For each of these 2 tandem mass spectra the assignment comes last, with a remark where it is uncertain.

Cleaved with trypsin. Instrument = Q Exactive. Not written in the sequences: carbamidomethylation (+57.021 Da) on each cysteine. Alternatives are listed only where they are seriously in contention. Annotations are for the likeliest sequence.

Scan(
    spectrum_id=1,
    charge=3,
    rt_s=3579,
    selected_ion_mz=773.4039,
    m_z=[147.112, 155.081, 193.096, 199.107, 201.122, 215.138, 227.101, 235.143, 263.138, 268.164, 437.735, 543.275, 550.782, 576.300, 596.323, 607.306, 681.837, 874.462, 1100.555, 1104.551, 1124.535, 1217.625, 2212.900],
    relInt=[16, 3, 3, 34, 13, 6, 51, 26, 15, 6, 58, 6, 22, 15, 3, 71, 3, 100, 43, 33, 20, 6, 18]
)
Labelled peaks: {"y1": 147.11, "y5": 607.31, "y8": 874.46, "y8 2+": 437.74, "y10": 1100.56, "y10 2+": 550.78, "b2": 263.14, "b5": 576.30, "b10": 1104.55, "b11": 1217.63, "a2": 235.14, "PG internal": 155.08, "PE-CO internal": 199.11, "PE internal": 227.10, "PGI internal": 268.16}
What it could be: {"VYEAIVKGEDIPEPGIPESFK selected as M+1": "highly likely"}

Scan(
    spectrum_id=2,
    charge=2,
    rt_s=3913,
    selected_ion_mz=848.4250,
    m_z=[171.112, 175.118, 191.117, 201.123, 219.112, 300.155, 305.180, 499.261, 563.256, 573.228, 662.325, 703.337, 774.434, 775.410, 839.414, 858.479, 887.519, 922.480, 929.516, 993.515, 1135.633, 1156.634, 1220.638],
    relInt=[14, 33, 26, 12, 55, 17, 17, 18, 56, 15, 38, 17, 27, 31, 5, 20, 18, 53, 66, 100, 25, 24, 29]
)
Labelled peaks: {"y1": 175.12, "y5": 563.26, "y6": 662.33, "y7": 775.41, "y8": 922.48, "y9": 993.52, "y11": 1220.64, "b2": 219.11, "b7": 703.34, "y5-CH4SO": 499.26, "y8-CH4SO": 858.48, "y9-CH4SO": 929.52, "y11-CH4SO": 1156.63, "b6-NH3": 573.23, "a2": 191.12, "p-H2O 2+": 839.41}
What it could be: {"AFEGANIAFLVGSM[Oxidation]PR": "about even", "AFEGANIAFLVGSMP[Oxidation]R": "about even"}
The fragments leave the site open.